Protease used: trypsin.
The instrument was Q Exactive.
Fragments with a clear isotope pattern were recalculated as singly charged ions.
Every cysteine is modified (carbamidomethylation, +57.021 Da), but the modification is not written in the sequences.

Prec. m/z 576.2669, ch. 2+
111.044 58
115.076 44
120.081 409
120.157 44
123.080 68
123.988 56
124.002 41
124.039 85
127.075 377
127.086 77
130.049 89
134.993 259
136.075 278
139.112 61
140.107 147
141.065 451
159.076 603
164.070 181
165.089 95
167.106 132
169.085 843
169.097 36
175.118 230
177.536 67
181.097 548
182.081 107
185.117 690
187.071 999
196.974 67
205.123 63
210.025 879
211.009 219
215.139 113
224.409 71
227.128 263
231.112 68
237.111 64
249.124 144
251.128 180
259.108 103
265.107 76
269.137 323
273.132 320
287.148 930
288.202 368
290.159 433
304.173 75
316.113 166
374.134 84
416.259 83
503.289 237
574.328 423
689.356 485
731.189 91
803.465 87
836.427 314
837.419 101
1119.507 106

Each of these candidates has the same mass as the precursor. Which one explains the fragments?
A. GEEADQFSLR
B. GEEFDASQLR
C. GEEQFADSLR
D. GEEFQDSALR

Answer: B

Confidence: 90%
Annotated peaks:
Imm-F 120.081
a2 159.076
y1 175.118
b2 187.071
y2 288.202
b3 316.113
y3 416.259
y4 503.289
y5 574.328
y6 689.356
y7 836.427